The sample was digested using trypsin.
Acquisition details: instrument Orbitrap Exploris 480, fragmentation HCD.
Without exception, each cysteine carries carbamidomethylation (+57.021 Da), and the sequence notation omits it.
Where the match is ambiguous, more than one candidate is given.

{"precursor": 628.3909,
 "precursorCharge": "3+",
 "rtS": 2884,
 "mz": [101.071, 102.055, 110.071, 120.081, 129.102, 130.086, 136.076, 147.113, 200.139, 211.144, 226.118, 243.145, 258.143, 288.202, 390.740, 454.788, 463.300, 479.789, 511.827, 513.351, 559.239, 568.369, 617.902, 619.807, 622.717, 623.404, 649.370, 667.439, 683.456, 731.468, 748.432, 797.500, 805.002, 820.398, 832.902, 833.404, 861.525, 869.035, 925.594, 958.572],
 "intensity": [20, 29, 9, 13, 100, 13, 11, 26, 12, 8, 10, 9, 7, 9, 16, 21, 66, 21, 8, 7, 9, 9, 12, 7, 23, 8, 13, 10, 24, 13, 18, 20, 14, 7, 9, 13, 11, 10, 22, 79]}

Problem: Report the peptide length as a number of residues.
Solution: A total of 16 residues.

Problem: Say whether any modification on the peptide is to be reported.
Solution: Nope.

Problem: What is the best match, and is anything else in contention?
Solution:
#1 RLVVSKNKPLVVQFQK	99%

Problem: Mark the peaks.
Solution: Imm-Q (101.071), Imm-F (120.081), y1-H2O+ (129.102), y1-NH3+ (130.086), y1+ (147.113), int. PL (211.144), int. KN (243.145), y2-NH3+ (258.143), b7-NH3++ (390.740), b8-NH3++ (454.788), b8++ (463.300), y8++ (479.789), b9++ (511.827), b10++ (568.369), b11++ (617.902), parent-NH3+++ (622.717), y5+ (649.370), b12++ (667.439), b6+ (683.456), b13++ (731.468), y6+ (748.432), b7+ (797.500), b14++ (805.002), y7+ (861.525), b15++ (869.035), b8+ (925.594), y8+ (958.572)